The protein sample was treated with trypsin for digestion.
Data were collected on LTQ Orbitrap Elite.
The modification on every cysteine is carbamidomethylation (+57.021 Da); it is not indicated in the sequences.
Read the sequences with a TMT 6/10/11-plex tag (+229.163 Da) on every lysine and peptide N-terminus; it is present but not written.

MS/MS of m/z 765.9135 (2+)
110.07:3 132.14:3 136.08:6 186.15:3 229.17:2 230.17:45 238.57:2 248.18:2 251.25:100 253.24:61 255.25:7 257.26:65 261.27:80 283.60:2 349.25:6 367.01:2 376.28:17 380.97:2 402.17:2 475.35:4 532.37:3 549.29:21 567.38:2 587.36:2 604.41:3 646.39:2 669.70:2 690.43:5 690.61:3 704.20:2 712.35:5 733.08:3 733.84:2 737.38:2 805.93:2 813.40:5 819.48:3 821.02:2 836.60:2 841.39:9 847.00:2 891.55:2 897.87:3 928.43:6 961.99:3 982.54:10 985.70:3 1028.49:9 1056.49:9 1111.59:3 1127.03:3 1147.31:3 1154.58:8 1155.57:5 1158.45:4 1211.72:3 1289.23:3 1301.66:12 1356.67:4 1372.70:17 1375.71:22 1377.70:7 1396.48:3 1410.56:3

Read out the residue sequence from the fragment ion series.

Precursor: m/z 765.9135; charge: 2+; neutral mass: 1529.812 Da.

y-ion series, C-terminus onward, starting at 19.018 (water plus a proton):
y1 376.28: +357.26 = K(+229.16)
y2 475.35: +99.07 = V
y4 690.43: +215.08 = perhaps N + T, or Q + S (order unknown)
y5 819.48: +129.05 = E
y6 982.54: +163.06 = Y
y8 1154.58: +172.04 = perhaps D + G (order unknown)
MH+ minus the last y ion: 376.24 = F with the terminal +229.16

b ladder, starting at 1.007 for a proton, read from the N-terminus:
b ion 549.29: +548.28 = residues not identified by this step
b ion 712.35: +163.06 = Y
b ion 841.39: +129.04 = E
b ion 928.43: +87.04 = S
b ion 1056.49: +128.06 = Q
Last b ion to MH+ minus water: 456.32 = perhaps K(+229.16) + V (order unknown)

What the steps support is F(172.04 Da)YESQVK; they leave the rest open.

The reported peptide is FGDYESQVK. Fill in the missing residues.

172.04 Da is GD, whose residues add up to 172.048.
Peptide mass: 1529.813 Da (calculated).

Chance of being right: 0.99
Fragment matches:
136.08 → imm. Y
230.17 → whole tag
349.25 → a1+
376.28 → y1+
475.35 → y2+
549.29 → b3+
690.43 → y4+
712.35 → b4+
813.40 → a5+
819.48 → y5+
841.39 → b5+
928.43 → b6+
982.54 → y6+
1028.49 → a7+
1056.49 → b7+
1154.58 → y8+